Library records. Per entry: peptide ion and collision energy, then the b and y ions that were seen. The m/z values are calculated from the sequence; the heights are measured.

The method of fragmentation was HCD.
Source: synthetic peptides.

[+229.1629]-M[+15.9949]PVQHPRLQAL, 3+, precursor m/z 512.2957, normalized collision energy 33
MZ=697.436|INT=999 y6
MZ=701.385|INT=330 b4
MZ=377.206|INT=260 b1
MZ=702.393|INT=230 b10(2+)
MZ=132.102|INT=200 y1
MZ=834.494|INT=200 y7
MZ=573.327|INT=190 b3
MZ=666.874|INT=190 b9(2+)
MZ=203.139|INT=100 y2
MZ=417.751|INT=100 y7(2+)
MZ=419.726|INT=90 b5(2+)
MZ=962.553|INT=70 y8
MZ=546.303|INT=40 b7(2+)
MZ=579.841|INT=40 y10(2+)
MZ=600.383|INT=40 y5
MZ=602.845|INT=40 b8(2+)
MZ=349.221|INT=20 y6(2+)
MZ=838.444|INT=20 b5

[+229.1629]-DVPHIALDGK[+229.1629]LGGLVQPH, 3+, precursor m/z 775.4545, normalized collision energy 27
MZ=253.130|INT=999 y2
MZ=1036.617|INT=549 b16(2+)
MZ=156.077|INT=230 y1
MZ=972.588|INT=210 b15(2+)
MZ=444.266|INT=180 b2
MZ=617.877|INT=140 y10(2+)
MZ=923.054|INT=140 b14(2+)
MZ=339.692|INT=100 b4(2+)
MZ=431.753|INT=100 b6(2+)
MZ=345.197|INT=90 b1
MZ=752.948|INT=80 b10(2+)
MZ=1090.609|INT=70 b8
MZ=678.377|INT=60 b4
MZ=809.490|INT=60 b11(2+)
MZ=381.188|INT=50 y3
MZ=866.512|INT=50 b13(2+)
MZ=396.234|INT=40 b5(2+)
MZ=545.808|INT=40 b8(2+)
MZ=791.461|INT=40 b5
MZ=941.049|INT=40 y16(2+)
MZ=488.295|INT=30 b7(2+)
MZ=480.257|INT=20 y4
MZ=541.318|INT=20 b3
MZ=650.362|INT=20 y6
MZ=707.383|INT=20 y7
MZ=767.451|INT=20 y13(2+)
MZ=820.468|INT=20 y8
MZ=838.001|INT=20 b12(2+)
MZ=862.498|INT=20 b6
MZ=675.391|INT=10 y11(2+)
MZ=731.933|INT=10 y12(2+)
MZ=823.993|INT=10 y14(2+)
MZ=975.582|INT=10 b7
MZ=990.583|INT=10 y17(2+)

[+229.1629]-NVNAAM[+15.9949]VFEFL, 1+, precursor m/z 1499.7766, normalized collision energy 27
MZ=945.503|INT=999 b7
MZ=699.399|INT=879 b5
MZ=1221.614|INT=829 b9
MZ=846.434|INT=719 b6
MZ=1368.682|INT=669 b10
MZ=628.362|INT=619 b4
MZ=1092.571|INT=609 b8
MZ=557.324|INT=340 b3
MZ=443.282|INT=330 b2
MZ=344.213|INT=180 b1
MZ=1057.502|INT=30 y9
MZ=801.385|INT=20 y6
MZ=1156.571|INT=20 y10

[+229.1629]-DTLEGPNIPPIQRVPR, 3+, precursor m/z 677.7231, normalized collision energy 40
MZ=745.393|INT=999 b5
MZ=481.798|INT=949 y8(2+)
MZ=688.371|INT=879 b4
MZ=559.329|INT=689 b3
MZ=956.489|INT=659 b7
MZ=345.197|INT=609 b1
MZ=446.245|INT=559 b2
MZ=962.589|INT=430 y8
MZ=175.119|INT=420 y1
MZ=672.399|INT=340 y12(2+)
MZ=272.172|INT=310 y2
MZ=433.272|INT=230 y7(2+)
MZ=865.537|INT=200 y7
MZ=371.240|INT=140 y3
MZ=843.986|INT=130 y15(2+)
MZ=538.340|INT=80 y9(2+)
MZ=1069.573|INT=70 b8
MZ=595.362|INT=50 y10(2+)
MZ=643.888|INT=50 y11(2+)
MZ=527.341|INT=40 y4
MZ=736.920|INT=40 y13(2+)
MZ=793.462|INT=40 y14(2+)
MZ=842.446|INT=40 b6
MZ=929.025|INT=40 b15(2+)
MZ=328.204|INT=30 y5(2+)
MZ=655.400|INT=30 y5
MZ=768.484|INT=30 y6
MZ=264.174|INT=20 y4(2+)
MZ=384.746|INT=20 y6(2+)
MZ=830.965|INT=20 b13(2+)
MZ=880.499|INT=10 b14(2+)
MZ=1075.673|INT=10 y9
MZ=1189.716|INT=10 y10
MZ=1343.791|INT=10 y12

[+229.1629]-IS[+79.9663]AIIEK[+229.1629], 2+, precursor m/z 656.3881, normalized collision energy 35
MZ=343.254|INT=999 b1
MZ=618.402|INT=949 y3
MZ=802.524|INT=939 y5
MZ=376.276|INT=779 y1
MZ=505.318|INT=639 y2
MZ=731.486|INT=460 y4
MZ=694.374|INT=330 b4
MZ=510.253|INT=260 b2
MZ=581.290|INT=160 b3
MZ=807.458|INT=130 b5
MZ=936.500|INT=110 b6
MZ=969.522|INT=110 y6

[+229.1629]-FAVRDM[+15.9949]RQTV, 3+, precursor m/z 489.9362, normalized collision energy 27
MZ=409.740|INT=999 b5(2+)
MZ=650.329|INT=228 y5
MZ=448.276|INT=200 b2
MZ=561.308|INT=143 b7(2+)
MZ=352.226|INT=114 b4(2+)
MZ=118.086|INT=86 y1
MZ=219.134|INT=86 y2
MZ=547.344|INT=86 b3
MZ=377.239|INT=57 b1
MZ=503.294|INT=57 y4
MZ=625.337|INT=57 b8(2+)
MZ=765.356|INT=57 y6
MZ=483.257|INT=29 b6(2+)

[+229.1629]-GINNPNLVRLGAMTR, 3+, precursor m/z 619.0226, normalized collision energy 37
MZ=175.119|INT=999 y1
MZ=628.362|INT=999 b4
MZ=514.319|INT=500 b3
MZ=604.359|INT=500 b9(2+)
MZ=648.350|INT=500 y6
MZ=535.266|INT=250 y5
MZ=840.974|INT=250 b14(2+)

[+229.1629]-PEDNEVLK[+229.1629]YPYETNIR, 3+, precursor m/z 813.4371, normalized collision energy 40
MZ=892.452|INT=999 y7
MZ=175.119|INT=859 y1
MZ=571.292|INT=849 b3
MZ=814.378|INT=769 b5
MZ=692.398|INT=589 b8(2+)
MZ=1055.516|INT=569 y8
MZ=913.446|INT=500 b6
MZ=503.294|INT=470 y4
MZ=1026.531|INT=330 b7
MZ=456.266|INT=300 b2
MZ=685.335|INT=280 b4
MZ=773.930|INT=260 b9(2+)
MZ=934.509|INT=150 y13(2+)
MZ=795.400|INT=140 y6
MZ=1132.596|INT=140 b15(2+)
MZ=288.203|INT=130 y2
MZ=706.890|INT=130 y9(2+)
MZ=1412.774|INT=120 y9
MZ=632.336|INT=100 y5
MZ=763.432|INT=100 y10(2+)
MZ=402.246|INT=90 y3
MZ=1525.858|INT=90 y10
MZ=812.967|INT=70 y11(2+)
MZ=968.509|INT=70 b12(2+)
MZ=877.488|INT=60 y12(2+)
MZ=992.023|INT=60 y14(2+)
MZ=1076.054|INT=60 b14(2+)
MZ=1624.926|INT=40 y11

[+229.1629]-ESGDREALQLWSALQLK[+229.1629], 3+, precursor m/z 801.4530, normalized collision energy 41
MZ=376.276|INT=999 y1
MZ=608.312|INT=869 b9(2+)
MZ=489.360|INT=699 y2
MZ=617.418|INT=460 y3
MZ=664.854|INT=370 b10(2+)
MZ=618.293|INT=360 b4
MZ=888.572|INT=310 y6
MZ=730.502|INT=290 y4
MZ=359.213|INT=220 b1
MZ=757.894|INT=190 b11(2+)
MZ=836.928|INT=190 b13(2+)
MZ=544.283|INT=140 b8(2+)
MZ=801.540|INT=140 y5
MZ=1074.651|INT=120 y7
MZ=487.741|INT=110 b7(2+)
MZ=1215.617|INT=110 b9
MZ=387.701|INT=90 b5(2+)
MZ=1087.558|INT=90 b8
MZ=452.222|INT=80 b6(2+)
MZ=1328.701|INT=70 b10
MZ=446.245|INT=60 b2
MZ=893.033|INT=60 y13(2+)
MZ=503.266|INT=50 b3
MZ=903.437|INT=40 b6
MZ=1022.573|INT=40 y16(2+)
MZ=774.394|INT=30 b5
MZ=974.474|INT=30 b7
MZ=1514.780|INT=20 b11
MZ=1601.812|INT=20 b12
MZ=979.057|INT=10 y15(2+)
MZ=1014.042|INT=10 b16(2+)
MZ=1672.849|INT=10 b13

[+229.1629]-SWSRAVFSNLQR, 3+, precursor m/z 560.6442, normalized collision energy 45
MZ=175.119|INT=999 y1
MZ=764.405|INT=470 y6
MZ=617.337|INT=370 y5
MZ=632.835|INT=370 b9(2+)
MZ=317.202|INT=320 b1
MZ=503.282|INT=280 b2
MZ=934.510|INT=250 y8
MZ=590.314|INT=220 b3
MZ=575.814|INT=210 b8(2+)
MZ=863.473|INT=210 y7
MZ=373.711|INT=190 b4(2+)
MZ=458.764|INT=160 b6(2+)
MZ=416.262|INT=150 y3
MZ=532.298|INT=140 b7(2+)
MZ=589.325|INT=120 y10(2+)
MZ=303.178|INT=100 y2
MZ=530.305|INT=100 y4
MZ=409.230|INT=60 b5(2+)
MZ=746.415|INT=60 b4
MZ=1264.664|INT=60 b9
MZ=916.520|INT=40 b6
MZ=682.365|INT=30 y11(2+)
MZ=689.377|INT=30 b10(2+)
MZ=753.407|INT=30 b11(2+)
MZ=1150.621|INT=20 b8

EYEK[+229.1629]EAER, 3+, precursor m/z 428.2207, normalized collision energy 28
MZ=431.253|INT=999 y5(2+)
MZ=495.775|INT=879 y6(2+)
MZ=375.199|INT=689 y3
MZ=504.241|INT=689 y4
MZ=175.119|INT=519 y1
MZ=304.162|INT=270 y2
MZ=577.306|INT=160 y7(2+)
MZ=293.113|INT=60 b2
MZ=188.103|INT=20 y3(2+)